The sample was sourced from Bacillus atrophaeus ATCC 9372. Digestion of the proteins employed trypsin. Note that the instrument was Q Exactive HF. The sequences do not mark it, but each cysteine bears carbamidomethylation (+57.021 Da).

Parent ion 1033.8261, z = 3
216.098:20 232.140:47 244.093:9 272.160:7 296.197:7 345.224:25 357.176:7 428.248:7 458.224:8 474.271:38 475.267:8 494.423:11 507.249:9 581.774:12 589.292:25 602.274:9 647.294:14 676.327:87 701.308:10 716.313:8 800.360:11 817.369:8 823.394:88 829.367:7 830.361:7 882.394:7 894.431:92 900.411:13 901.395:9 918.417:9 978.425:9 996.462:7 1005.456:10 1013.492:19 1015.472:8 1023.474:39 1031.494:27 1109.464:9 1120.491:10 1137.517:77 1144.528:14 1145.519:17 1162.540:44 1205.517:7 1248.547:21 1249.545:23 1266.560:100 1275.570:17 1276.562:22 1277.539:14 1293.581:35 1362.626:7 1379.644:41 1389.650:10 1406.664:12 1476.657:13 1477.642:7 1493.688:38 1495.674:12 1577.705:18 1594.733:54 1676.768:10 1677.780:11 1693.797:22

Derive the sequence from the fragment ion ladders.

Charge 3+ and m/z 1033.8261 put the neutral mass of the precursor at 3098.456 Da.

Series: y; read from: C-terminus; start: water plus a proton (19.018):
y2 232.140: +213.122 = perhaps G + R, or N + V (order unknown)
y3 345.224: +113.084 = L/I
y4 474.271: +129.047 = E
y5 589.292: +115.021 = D
y6 676.327: +87.035 = S
y7 823.394: +147.067 = F
y8 894.431: +71.037 = A
y9 1023.474: +129.043 = E
y10 1137.517: +114.043 = N
y11 1266.560: +129.043 = E
y12 1379.644: +113.084 = L/I
y13 1493.688: +114.044 = N
y14 1594.733: +101.045 = T
y15 1693.797: +99.064 = V
Interval from the last y ion to the full peptide (MH+): 1405.67 = an unassigned stretch

b-ion series, N-terminus onward, starting at 1.007 (a proton):
b(n) 272.160: +271.153 = an unassigned stretch
b(n) 602.274: +330.114 = an unassigned stretch
b(n) 817.369: +215.095 = perhaps N + T, or Q + S (order unknown)
b(n) 918.417: +101.048 = T
b(n) 1031.494: +113.077 = L/I
b(n) 1162.540: +131.046 = M
b(n) 1293.581: +131.041 = M
b(n) 1406.664: +113.083 = L/I

Together the steps give [271.153][330.114][215.095]TLMMLVTNLENEAFSDEL[213.122], with each open stretch written as its mass. Mass does not tell L from I, so L stands for either.

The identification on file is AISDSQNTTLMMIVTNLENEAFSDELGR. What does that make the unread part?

AIS accounts for the 271.153 gap (calc. 271.153).
DSQ accounts for the 330.114 gap (calc. 330.118).
NT accounts for the 215.095 gap (calc. 215.091).
GR accounts for the 213.122 gap (calc. 213.123).
Peptide mass: 3098.454 Da (calculated).

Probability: 0.99
Marked peaks: 216.10 -> SQ internal; 232.14 -> y2; 244.09 -> EN internal; 272.16 -> b3; 345.22 -> y3; 357.18 -> NLE internal; 428.25 -> IVTN internal; 458.22 -> TNLE internal; 474.27 -> y4; 589.29 -> y5; 602.27 -> b6; 676.33 -> y6; 817.37 -> b8; 823.39 -> y7; 894.43 -> y8; 900.41 -> b9-H2O; 901.40 -> b9-NH3; 918.42 -> b9; 1005.46 -> y9-H2O; 1013.49 -> b10-H2O; 1023.47 -> y9; 1031.49 -> b10; 1120.49 -> y10-NH3; 1137.52 -> y10; 1144.53 -> b11-H2O; 1145.52 -> b11-NH3; 1162.54 -> b11; 1248.55 -> y11-H2O; 1249.55 -> y11-H2O iso1; 1266.56 -> y11; 1275.57 -> b12-H2O; 1276.56 -> b12-NH3; 1293.58 -> b12; 1362.63 -> y12-NH3; 1379.64 -> y12; 1389.65 -> b13-NH3; 1406.66 -> b13; 1476.66 -> y13-NH3; 1493.69 -> y13; 1577.71 -> y14-NH3; 1594.73 -> y14; 1676.77 -> y15-NH3; 1677.78 -> y15-NH3 iso1; 1693.80 -> y15